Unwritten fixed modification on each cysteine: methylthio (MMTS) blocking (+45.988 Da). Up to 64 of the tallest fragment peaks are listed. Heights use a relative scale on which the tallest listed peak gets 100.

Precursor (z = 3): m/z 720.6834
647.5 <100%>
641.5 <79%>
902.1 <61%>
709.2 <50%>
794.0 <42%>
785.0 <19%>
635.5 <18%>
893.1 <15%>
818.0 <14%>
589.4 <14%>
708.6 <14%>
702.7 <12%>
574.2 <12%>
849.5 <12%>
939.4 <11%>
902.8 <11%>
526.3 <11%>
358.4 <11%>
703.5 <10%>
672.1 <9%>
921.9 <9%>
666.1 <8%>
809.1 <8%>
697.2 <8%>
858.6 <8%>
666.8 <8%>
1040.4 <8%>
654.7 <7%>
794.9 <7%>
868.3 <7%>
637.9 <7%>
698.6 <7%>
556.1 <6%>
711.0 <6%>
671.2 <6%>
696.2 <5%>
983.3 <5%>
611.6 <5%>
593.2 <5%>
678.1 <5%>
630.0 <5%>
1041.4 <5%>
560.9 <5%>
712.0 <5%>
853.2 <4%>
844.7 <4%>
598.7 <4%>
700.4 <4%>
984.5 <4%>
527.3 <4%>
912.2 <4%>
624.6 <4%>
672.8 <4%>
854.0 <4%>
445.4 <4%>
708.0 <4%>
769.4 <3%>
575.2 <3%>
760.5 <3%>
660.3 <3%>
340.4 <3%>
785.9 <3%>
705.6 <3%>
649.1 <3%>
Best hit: YGHSEPLQAHTAVQDAHGNK (prob. 90%)
Modifications: none | Chemical formula: C92H138N30O31 | From protein: Cuticle protein (BEMITA_LOCUS7660, A0A9P0F4L8) | Location: 93-112 | Protein's organism: Bemisia tabaci | Residues the ladder does not order: Y1-H3, L7-A9, A16-H17, G18-N19
Fragment assignments: 526.3 [y5] | 527.3 [y5 M+1] | 560.9 [b10++] | 574.2 [b5] | 575.2 [b5 M+1] | 589.4 [y11++] | 641.5 [y6] | 671.2 [b6] | 672.1 [b19+++] | 760.5 [b14++] | 769.4 [y7] | 785.0 [y15-H2O++] | 794.0 [y15++] | 809.1 [b15-H2O++] | 818.0 [b15++] | 849.5 [y16-H2O++] | 858.6 [y16++] | 868.3 [y8] | 893.1 [y17-H2O++] | 902.1 [y17++] | 921.9 [b17++] | 939.4 [y9] | 983.3 [b9] | 984.5 [b9 M+1] | 1040.4 [y10] | 1041.4 [y10 M+1]

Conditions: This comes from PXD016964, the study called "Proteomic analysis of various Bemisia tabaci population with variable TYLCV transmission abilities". The sample material stems from Bemisia tabaci. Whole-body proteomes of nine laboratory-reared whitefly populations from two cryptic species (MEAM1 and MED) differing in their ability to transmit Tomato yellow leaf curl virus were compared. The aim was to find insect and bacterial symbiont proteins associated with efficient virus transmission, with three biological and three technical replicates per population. Proteolysis was carried out with trypsin. Instrument for these spectra: LTQ Orbitrap Velos. Fragment tolerance: 0.5 m/z.